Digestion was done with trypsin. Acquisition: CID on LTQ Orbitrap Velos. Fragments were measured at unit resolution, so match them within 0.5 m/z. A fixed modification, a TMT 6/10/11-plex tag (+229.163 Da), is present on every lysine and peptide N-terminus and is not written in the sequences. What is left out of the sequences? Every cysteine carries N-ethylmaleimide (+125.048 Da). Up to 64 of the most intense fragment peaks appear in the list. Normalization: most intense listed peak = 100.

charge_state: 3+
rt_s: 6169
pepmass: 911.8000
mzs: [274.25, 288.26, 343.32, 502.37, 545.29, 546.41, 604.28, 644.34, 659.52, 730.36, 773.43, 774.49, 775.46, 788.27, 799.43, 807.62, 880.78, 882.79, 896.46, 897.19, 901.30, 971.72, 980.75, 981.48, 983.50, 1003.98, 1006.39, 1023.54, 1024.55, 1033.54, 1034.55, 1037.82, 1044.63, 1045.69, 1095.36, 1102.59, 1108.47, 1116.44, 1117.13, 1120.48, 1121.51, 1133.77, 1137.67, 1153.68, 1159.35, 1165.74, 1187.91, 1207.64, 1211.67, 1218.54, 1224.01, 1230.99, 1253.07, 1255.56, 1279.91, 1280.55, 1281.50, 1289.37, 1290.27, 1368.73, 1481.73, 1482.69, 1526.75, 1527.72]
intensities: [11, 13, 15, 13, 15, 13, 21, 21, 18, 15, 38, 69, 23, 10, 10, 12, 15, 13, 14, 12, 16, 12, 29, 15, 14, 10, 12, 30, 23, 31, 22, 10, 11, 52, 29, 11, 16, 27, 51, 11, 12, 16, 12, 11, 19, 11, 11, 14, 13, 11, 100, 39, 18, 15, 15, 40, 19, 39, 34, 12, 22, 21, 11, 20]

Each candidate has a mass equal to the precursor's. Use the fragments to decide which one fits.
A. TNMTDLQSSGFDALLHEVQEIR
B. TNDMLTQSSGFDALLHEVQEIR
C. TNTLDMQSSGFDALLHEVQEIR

TNTLDMQSSGFDALLHEVQEIR, option C. Totals of matched b and y ions: 18 for A, 17 for B and 21 for C.

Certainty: confident, 99%
Fragment annotation: y2+ = 288.26; y4+ = 545.29; y5+ = 644.34; b4+ = 659.52; y19+++ = 730.36; y6+ = 773.43; b5+ = 774.49; b5+ isotope = 775.46; b13++ = 799.43; y14++ = 807.62; b16++ = 981.48; y8+ = 1023.54; y8+ isotope = 1024.55; b7+ = 1033.54; b7+ isotope = 1034.55; b17++ = 1045.69; b18++ = 1095.36; b8-H2O+ = 1102.59; b8+ = 1120.48; b19++ = 1159.35; b9+ or y10+ = 1207.64; b20++ = 1224.01; b21++ = 1280.55; b12+ or y13+ = 1526.75